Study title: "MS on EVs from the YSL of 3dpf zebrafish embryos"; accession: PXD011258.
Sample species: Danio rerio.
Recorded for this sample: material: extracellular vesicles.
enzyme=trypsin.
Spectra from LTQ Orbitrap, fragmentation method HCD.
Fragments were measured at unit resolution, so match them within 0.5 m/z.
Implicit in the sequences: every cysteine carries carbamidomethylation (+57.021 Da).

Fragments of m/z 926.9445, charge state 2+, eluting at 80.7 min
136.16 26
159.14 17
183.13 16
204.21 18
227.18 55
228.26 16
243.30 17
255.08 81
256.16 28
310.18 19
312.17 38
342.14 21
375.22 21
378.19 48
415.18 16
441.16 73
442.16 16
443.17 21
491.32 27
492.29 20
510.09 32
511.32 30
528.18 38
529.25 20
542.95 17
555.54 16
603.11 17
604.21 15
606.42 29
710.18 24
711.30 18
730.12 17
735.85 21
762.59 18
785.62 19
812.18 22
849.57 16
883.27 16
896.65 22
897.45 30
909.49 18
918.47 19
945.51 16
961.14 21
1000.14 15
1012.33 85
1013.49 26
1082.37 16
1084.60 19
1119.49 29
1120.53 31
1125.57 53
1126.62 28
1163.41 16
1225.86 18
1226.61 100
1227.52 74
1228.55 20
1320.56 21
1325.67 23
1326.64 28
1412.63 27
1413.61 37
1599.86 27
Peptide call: [Delta:H(2)C(2)]-VEGESVTLDQYDISGSK (prob. 85%); else none of these (prob. 15%)
PTMs: an acetaldehyde adduct on the N-terminus
Monoisotopic mass: 1851.8738 Da
Source protein: Calcium-transporting ATPase (atp2a1, Q642Z0)
Species: Danio rerio
Precursor neutral mass: 1851.874 Da
Fragment matches:
- 136.16: immonium Y
- 227.18: a2
- 255.08: b2
- 312.17: b3
- 378.19: y4
- 441.16: b4
- 442.16: b4+i
- 491.32: y5
- 528.18: b5
- 606.42: y6
- 897.45: y8
- 1012.33: y9
- 1013.49: y9+i
- 1084.60: b10
- 1125.57: y10
- 1126.62: y10+i
- 1226.61: y11
- 1227.52: y11+i
- 1325.67: y12
- 1412.63: y13